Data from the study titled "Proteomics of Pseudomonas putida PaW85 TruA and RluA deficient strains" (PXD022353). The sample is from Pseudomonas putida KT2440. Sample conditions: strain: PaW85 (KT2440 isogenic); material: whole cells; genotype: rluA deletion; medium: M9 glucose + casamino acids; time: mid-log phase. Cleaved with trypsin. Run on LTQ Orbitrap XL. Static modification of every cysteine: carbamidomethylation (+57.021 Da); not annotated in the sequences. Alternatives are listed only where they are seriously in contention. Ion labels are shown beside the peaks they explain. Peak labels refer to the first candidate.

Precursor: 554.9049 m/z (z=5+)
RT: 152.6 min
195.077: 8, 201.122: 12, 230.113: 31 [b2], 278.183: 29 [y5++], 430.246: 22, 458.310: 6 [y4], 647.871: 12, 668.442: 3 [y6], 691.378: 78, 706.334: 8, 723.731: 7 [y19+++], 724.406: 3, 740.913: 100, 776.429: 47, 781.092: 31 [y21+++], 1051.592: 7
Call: TQTVTAIEQAHLMVHADQKIPAVLR, 90%
Elemental formula: C121H204N36O36S
Backbone bonds with an ion: 6 of 24
From protein: ATP-dependent RNA helicase DeaD (deaD, Q88LR1)
Location: 214-238
Measured neutral mass: 2769.488 Da